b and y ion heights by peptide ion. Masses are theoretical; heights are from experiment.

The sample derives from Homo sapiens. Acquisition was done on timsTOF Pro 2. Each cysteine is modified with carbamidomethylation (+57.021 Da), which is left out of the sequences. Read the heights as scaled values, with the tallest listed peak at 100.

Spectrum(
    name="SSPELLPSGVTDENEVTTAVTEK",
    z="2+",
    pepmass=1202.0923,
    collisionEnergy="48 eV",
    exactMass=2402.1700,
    mz=np.array([1335.627,1068.557,967.509,848.472,749.404,627.335,514.251,476.271,377.203]),
    intensity=np.array([68,68,70,81,100,94,62,74,78]),
    annotation=["y12","b11","b10","y8","y7","b6","b5","y4","y3"]
)

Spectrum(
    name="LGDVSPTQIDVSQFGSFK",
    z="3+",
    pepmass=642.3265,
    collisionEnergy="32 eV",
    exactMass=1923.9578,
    mz=np.array([1255.632,1014.489,911.483,899.462,800.394,798.399,727.370,670.341,585.303,286.140]),
    intensity=np.array([20,31,60,18,79,63,69,47,28,100]),
    annotation=["y11","y9","b9","y8","y7","b8","y13^2","b7","y5","b3"]
)

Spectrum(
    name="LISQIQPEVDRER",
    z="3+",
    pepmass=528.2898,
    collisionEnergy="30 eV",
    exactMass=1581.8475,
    mz=np.array([1028.512,900.453,803.401,735.389,678.847,635.331,571.302,555.350,514.760,460.263,450.730,442.266,402.204,304.162,227.175]),
    intensity=np.array([5,6,5,17,100,29,17,4,28,18,13,12,13,14,15]),
    annotation=["y8","y7","y6","y12^2","y11^2","y10^2","y9^2","b5","y8^2","y3","y7^2","b4","y6^2","y2","b2"]
)

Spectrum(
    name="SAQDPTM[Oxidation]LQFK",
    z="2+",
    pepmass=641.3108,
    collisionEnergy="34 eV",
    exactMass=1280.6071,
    mz=np.array([1123.545,995.487,880.460,783.407,682.359,600.262,535.324,422.240,402.162,294.181,287.135]),
    intensity=np.array([30,87,82,89,66,59,87,97,88,65,100]),
    annotation=["y9","y8","y7","y6","y5","b6","y4","y3","b4","y2","b3"]
)